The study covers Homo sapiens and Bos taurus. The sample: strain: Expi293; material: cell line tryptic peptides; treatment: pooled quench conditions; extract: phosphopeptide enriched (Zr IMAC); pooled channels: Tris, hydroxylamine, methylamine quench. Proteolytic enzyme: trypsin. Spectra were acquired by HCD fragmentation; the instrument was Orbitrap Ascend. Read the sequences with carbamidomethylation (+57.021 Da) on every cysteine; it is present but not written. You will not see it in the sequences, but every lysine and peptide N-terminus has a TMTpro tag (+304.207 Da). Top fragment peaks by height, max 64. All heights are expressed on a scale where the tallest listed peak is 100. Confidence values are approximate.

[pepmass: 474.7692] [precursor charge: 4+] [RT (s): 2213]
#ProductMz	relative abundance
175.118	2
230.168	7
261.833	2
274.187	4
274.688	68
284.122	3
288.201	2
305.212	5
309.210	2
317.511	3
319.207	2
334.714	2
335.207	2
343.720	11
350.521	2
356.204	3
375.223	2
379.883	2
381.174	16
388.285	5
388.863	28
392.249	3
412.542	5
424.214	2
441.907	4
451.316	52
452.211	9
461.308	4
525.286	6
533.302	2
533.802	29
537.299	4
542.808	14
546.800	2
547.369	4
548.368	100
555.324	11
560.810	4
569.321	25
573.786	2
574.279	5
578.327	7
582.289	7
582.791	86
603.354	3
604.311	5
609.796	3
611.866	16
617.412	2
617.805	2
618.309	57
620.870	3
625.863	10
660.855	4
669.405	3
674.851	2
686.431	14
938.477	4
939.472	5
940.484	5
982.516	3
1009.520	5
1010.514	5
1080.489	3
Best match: RRS(+79.97)PPADAIPK, probability 0.99
Modifications: phosphorylation on S3; Calculated mass: 1895.0639 Da; Matched intensity: 76%; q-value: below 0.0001; Neutral mass: 1895.048 Da; Order not shown by the fragments: S3-A6
Fragment annotation: y2 = 548.368; b7++ = 582.791; y2++ = 274.688; b8++ = 618.309; y1 = 451.316; b7-H3PO4++ = 533.802; b7+++ = 388.863; b8-H3PO4++ = 569.321; int(PPAD) = 381.174; b3-H3PO4 = 686.431; b3-H3PO4++ = 343.720; b9-H3PO4++ = 625.863; int(PPADA) = 452.211; b7-NH3++ = 574.279; whole tag = 305.212; b8+++ = 412.542; b1 = 461.308; b4-H3PO4++ = 392.249; int(PAD) = 284.122; b8-NH3++ = 609.796; b9++ = 674.851; b2++ = 309.210; b7-H2O++ = 573.786; b6+++ = 350.521; b2 = 617.412